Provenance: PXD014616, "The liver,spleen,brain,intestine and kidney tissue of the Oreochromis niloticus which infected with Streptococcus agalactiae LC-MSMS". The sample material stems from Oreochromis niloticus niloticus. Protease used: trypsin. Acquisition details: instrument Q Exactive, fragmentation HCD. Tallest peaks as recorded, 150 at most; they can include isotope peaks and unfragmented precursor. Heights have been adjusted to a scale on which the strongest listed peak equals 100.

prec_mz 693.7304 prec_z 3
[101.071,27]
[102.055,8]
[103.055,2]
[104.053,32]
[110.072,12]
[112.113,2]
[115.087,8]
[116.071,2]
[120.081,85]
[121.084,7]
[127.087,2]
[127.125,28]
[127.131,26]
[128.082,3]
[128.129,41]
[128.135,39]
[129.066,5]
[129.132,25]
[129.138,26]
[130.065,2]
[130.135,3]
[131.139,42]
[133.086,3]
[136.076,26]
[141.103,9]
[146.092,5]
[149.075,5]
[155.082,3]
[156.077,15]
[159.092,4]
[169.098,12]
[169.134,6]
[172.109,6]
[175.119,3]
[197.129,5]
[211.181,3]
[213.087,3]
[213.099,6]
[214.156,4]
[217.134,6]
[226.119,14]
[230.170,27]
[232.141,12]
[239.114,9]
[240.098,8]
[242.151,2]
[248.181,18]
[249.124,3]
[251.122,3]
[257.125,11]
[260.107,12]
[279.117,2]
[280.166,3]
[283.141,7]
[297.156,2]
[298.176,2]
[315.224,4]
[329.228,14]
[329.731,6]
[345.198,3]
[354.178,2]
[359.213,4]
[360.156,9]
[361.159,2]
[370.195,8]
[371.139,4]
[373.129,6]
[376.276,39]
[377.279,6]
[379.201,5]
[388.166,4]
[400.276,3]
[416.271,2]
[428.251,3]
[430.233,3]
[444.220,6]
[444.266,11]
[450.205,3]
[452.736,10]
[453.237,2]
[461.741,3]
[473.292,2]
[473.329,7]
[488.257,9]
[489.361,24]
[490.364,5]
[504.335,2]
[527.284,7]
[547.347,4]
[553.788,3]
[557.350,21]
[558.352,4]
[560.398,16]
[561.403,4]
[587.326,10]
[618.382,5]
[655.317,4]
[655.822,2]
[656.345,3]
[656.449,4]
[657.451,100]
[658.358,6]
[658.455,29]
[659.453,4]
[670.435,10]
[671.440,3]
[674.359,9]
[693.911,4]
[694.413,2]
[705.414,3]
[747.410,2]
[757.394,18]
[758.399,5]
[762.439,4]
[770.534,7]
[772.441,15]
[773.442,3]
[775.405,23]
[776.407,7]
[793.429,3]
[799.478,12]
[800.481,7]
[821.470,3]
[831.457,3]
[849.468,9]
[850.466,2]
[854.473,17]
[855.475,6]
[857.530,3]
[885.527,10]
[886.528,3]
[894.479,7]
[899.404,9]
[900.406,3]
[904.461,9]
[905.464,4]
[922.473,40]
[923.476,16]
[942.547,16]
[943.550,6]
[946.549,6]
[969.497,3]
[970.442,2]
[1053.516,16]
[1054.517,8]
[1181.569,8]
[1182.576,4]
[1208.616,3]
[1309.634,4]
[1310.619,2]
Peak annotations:
y1	376.28
y2	489.36
y3	560.40
y4	657.45
y4++	329.23
y5	770.53
b1	359.21
b2	488.26
b3	587.33
b4	674.36
b5	775.41
b6	922.47
b7	1053.52
b8	1181.57
b9	1309.63
b4-H2O	656.35
b5-H2O	757.39
b6-H2O	904.46
a5	747.41
a6	894.48
PA-CO internal	141.10
PA internal	169.10
QL-CO internal	214.16
QL internal	242.15
TF internal	249.12
FM-CO internal	251.12
QQ internal	257.13
MQ internal	260.11
FM internal	279.12
MQQ internal	388.17
imm(Q)	101.07
imm(E)	102.06
imm(M)	104.05
imm(F)	120.08
cleaved tag	230.17
reporter	127.13
reporter	127.13
reporter	128.13
reporter	128.14
reporter	129.13
reporter	129.14
reporter	130.14
reporter	131.14
imm(F) isotope	121.08
y4++ isotope	329.73
y1 isotope	377.28
y2 isotope	490.36
y3 isotope	561.40
y4 isotope	658.46
y4 2nd isotope	659.45
b5-H2O isotope	758.40
b5 isotope	776.41
b6-H2O isotope	905.46
b6 isotope	923.48
b7 isotope	1054.52
b8 isotope	1182.58
Candidates, best first:
  [TMT6plex]-EEVSTFMQQLPALK[TMT6plex]: highly likely
Monoisotopic mass: 2078.1488 Da
Explained intensity: 63%
Bonds covered: 13 of 13
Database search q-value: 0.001